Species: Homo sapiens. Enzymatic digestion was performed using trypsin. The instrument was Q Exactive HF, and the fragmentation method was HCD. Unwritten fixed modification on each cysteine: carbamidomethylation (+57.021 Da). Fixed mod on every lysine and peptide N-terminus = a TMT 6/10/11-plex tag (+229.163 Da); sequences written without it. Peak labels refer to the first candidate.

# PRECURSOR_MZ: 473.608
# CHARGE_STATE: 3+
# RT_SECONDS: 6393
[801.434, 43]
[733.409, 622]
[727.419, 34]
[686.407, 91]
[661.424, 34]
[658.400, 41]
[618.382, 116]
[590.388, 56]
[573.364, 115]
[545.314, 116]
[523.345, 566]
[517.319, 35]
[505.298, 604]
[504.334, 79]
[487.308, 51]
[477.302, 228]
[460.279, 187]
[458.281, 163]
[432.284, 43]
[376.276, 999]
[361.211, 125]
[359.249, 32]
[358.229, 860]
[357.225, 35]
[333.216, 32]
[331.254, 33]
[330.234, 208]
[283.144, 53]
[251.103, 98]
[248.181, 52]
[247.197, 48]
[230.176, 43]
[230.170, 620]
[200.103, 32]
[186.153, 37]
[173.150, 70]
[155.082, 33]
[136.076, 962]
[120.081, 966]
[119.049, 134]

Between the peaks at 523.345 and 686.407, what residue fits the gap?
The gap equals 163.062 and corresponds to tyrosine (Y), which has a residue mass of 163.063.

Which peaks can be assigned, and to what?
376.276 = y1 | 120.081 = imm(F) | 136.076 = imm(Y) | 358.229 = b1 | 733.409 = b4 | 230.170 = whole tag | 505.298 = b2 | 523.345 = y2 | 477.302 = a2 | 330.234 = a1 | 618.382 = b3 | 686.407 = y3 | 590.388 = a3 | 801.434 = y4 | 359.249 = y1-17

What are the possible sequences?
{"QFLDYFK": "99%"}

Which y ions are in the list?
y1, y2, y3 and y4.